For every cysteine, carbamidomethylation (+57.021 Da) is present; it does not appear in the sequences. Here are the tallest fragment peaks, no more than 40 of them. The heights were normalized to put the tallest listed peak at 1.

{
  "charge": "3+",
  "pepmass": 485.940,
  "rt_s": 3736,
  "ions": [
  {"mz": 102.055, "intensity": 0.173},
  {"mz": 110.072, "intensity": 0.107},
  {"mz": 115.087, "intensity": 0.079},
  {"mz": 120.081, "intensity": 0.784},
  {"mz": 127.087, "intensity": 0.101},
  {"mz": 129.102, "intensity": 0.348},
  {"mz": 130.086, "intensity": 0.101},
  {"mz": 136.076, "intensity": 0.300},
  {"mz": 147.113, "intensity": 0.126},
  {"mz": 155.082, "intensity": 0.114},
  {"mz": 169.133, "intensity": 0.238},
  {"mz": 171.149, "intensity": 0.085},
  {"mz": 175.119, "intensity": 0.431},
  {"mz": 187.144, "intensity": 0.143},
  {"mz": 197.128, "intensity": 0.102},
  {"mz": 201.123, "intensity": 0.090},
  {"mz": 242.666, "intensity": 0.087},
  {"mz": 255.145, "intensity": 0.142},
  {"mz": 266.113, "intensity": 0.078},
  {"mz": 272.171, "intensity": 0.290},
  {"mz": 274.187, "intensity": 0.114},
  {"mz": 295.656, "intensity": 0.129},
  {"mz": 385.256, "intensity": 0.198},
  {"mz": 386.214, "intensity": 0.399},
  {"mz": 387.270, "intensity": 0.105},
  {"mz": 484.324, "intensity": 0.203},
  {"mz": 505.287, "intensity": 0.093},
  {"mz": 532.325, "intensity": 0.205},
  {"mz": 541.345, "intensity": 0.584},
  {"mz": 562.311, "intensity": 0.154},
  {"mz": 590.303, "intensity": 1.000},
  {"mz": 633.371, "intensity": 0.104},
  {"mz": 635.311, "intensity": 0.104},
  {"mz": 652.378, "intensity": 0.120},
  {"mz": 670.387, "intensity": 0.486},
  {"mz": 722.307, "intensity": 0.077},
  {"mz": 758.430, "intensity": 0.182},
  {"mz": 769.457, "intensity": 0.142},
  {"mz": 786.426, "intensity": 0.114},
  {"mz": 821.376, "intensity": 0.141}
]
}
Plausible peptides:
1. RTQFGPVEGPLVR, probability 0.99
Modifications: none | Intensity explained: 67% | Source protein: PR domain zinc finger protein 10 (PRDM10, Q9NQV6) | Location: 230-242 | Protein's organism: Homo sapiens
Assignments: b5 = 590.30 | F immonium = 120.08 | y5 = 541.35 | y6 = 670.39 | y1 = 175.12 | b3 = 386.21 | internal PV-CO = 169.13 | y4 = 484.32 | a7 = 758.43 | E immonium = 102.06 | a5 = 562.31 | y7 = 769.46 | b5²⁺ = 295.66 | y6-H2O = 652.38 | b7 = 786.43 | y2 = 274.19 | internal GP = 155.08 | y3 = 387.27 | internal PV = 197.13 | internal GP-CO = 127.09 | y4²⁺ = 242.67

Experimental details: The biological source of the sample is Homo sapiens. The sample: material: peripheral blood mononuclear cells; treatment: untreated control; extract: nuclear proteins; method: Q Exactive LC-MS/MS. enzyme=trypsin. Method used for fragmentation: HCD.